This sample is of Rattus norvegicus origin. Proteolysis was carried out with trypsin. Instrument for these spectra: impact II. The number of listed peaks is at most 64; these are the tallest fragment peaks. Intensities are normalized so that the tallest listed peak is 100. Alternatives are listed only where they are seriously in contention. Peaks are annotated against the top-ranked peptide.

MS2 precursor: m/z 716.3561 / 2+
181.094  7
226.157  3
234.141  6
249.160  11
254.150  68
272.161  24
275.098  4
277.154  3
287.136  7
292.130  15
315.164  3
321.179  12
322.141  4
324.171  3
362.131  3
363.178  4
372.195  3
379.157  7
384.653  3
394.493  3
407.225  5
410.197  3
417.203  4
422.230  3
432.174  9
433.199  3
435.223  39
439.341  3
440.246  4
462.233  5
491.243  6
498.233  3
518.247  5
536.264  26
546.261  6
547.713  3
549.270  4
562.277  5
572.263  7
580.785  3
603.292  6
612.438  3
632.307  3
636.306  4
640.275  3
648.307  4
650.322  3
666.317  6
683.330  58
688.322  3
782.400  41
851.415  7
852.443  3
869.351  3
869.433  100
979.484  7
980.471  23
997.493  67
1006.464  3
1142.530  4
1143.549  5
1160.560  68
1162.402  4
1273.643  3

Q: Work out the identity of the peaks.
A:
| m/z | ion |
|---|---|
| 234.141 | y(2) +SK |
| 321.179 | y(3) +S |
| 536.264 | y(5) +TN |
| 683.330 | y(6) +F |
| 782.400 | y(7) +V |
| 869.433 | y(8) +S |
| 1160.560 | y(10) +YQ |
| 580.785 | y(10)²⁺ |
| 1273.643 | y(11) +I |
| 272.161 | b(3) +ASI |
| 435.223 | b(4) +Y |
| 650.322 | b(6) +QS |
| 997.493 | b(9) +VFT |
| 417.203 | y(4)-H2O |
| 518.247 | y(5)-H2O |
| 666.317 | y(6)-NH3 |
| 851.415 | y(8)-H2O |
| 1142.530 | y(10)-H2O |
| 1143.549 | y(10)-NH3 |
| 572.263 | y(10)-NH3²⁺ |
| 254.150 | b(3)-H2O |
| 546.261 | b(5)-NH3 |
| 632.307 | b(6)-H2O |
| 979.484 | b(9)-H2O |
| 980.471 | b(9)-NH3 |
| 407.225 | a(4) |
| 249.160 | int(IY-CO) |
| 277.154 | int(IY) |
| 292.130 | int(YQ) |
| 315.164 | int(QSV) |
| 462.233 | int(QSVF) |

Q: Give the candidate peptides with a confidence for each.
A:
1. ASIYQSVFTNSSK (firm, 99%)